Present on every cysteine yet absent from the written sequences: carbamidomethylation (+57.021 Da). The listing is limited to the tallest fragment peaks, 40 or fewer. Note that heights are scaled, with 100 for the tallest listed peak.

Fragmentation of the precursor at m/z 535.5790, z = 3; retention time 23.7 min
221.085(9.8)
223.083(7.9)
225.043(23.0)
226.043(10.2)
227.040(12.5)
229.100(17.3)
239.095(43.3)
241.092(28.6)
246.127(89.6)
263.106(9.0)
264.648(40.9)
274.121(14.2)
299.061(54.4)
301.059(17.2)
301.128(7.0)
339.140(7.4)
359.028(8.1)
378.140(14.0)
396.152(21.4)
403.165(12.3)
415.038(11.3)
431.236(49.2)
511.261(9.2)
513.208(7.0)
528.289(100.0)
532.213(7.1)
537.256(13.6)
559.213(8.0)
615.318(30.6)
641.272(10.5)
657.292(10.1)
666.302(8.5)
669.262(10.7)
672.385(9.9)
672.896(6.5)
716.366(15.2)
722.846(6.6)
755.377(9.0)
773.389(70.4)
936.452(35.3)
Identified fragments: y4 431.236, y5 +P 528.289, y5++ 264.648, y6 +S 615.318, y7 +T 716.366, y8 +G 773.389, y9 +Y 936.452, y10++ +H 537.256, y12++ +EE 666.302, y13++ +L 722.846, b2 +CL 274.121, b3 +E 403.165, b4 +E 532.213, b5 +H 669.262, y5-NH3 511.261, y8-H2O 755.377, y12-H2O++ 657.292, a2 246.127, a5 641.272, internal HY 301.128, internal EEH-H2O 378.140, internal EEH 396.152, internal EEHY 559.213
Proposed peptide: CLEEHYGTSPGQAR
Estimated confidence: 99%
Chemical formula: C66H101N21O24S
Calculated monoisotopic mass: 1603.7049 Da
Precursor error: +6.4 ppm
Bonds covered: 10 of 13
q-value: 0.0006
Protein match: Breast cancer anti-estrogen resistance protein 3 (BCAR3, O75815)
Residues: 261-274

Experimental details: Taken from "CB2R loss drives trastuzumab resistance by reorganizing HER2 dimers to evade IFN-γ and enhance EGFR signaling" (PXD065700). The sample was taken from Homo sapiens. Recorded for this sample: strain: HEK293T; material: cells; genotype: wild type. The digesting enzyme was trypsin. For these measurements the instrument was Q Exactive and fragmentation was done by HCD.